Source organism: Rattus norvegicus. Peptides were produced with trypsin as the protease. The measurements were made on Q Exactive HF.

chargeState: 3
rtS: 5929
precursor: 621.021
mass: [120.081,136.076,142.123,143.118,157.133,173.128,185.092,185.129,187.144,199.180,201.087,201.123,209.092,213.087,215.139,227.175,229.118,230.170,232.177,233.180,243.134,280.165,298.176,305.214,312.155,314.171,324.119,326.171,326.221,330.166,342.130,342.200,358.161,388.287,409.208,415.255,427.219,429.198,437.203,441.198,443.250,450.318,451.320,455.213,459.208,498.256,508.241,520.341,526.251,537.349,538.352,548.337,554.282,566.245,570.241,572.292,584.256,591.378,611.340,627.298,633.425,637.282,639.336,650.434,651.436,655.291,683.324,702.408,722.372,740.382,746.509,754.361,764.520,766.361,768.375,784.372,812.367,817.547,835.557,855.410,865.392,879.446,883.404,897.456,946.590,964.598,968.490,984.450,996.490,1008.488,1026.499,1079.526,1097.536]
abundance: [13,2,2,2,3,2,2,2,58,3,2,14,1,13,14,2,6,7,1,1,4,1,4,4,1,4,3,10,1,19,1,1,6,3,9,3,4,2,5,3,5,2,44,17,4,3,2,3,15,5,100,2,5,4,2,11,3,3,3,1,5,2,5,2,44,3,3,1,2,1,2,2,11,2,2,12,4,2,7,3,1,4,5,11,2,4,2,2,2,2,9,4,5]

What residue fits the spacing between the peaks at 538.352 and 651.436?
Measured gap 113.084 versus residue mass 113.084: a match to leucine or isoleucine (L/I).

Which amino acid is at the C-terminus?
K, that is, lysine.

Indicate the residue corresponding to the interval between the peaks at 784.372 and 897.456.
A difference of 113.084 is observed; it matches leucine or isoleucine (L/I), residue mass 113.084.

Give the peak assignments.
{"y1+ +K[+304.2071]": 451.320, "y2+ +S": 538.352, "y3+ +L": 651.436, "y3++": 326.221, "y4+ +L": 764.520, "y5+ +A": 835.557, "y6+ +E": 964.598, "b2+ +TI": 215.139, "b3+ +D": 330.166, "b4+ +I": 443.250, "b5+ +E": 572.292, "b7+ +PD": 784.372, "b8+ +I": 897.456, "b9+ +E": 1026.499, "b10+ +A": 1097.536, "y2-H2O+": 520.341, "y3-H2O+": 633.425, "y4-H2O+": 746.509, "y5-H2O+": 817.547, "y6-H2O+": 946.590, "b3-H2O+": 312.155, "b5-H2O+": 554.282, "b7-H2O+": 766.361, "b8-H2O+": 879.446, "b9-H2O+": 1008.488, "b10-H2O+": 1079.526, "a2+": 187.144, "a4+": 415.255, "int AL-CO": 157.133, "int LS-CO": 173.128, "int PD-CO": 185.092, "int AL": 185.129, "int LL-CO": 199.180, "int EA": 201.087, "int LS": 201.123, "int PD": 213.087, "int LL": 227.175, "int ID": 229.118, "int IE": 243.134, "int IEA": 314.171, "int EPD-H2O": 324.119, "int PDI": 326.171, "int EPD": 342.130, "int IDI": 342.200, "int DIE": 358.161, "int DIEA": 429.198, "int DIEP": 455.213, "int PDIEA": 526.251, "int PDIEAL": 639.336, "cleaved tag": 305.214}

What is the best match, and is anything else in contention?
TIDIEPDIEALLSK[+304.2071] [almost certain, 99%]

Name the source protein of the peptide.
Glutathione peroxidase 1 (Gpx1, P04041), residues 183 to 196.

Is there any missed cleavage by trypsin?
It has none.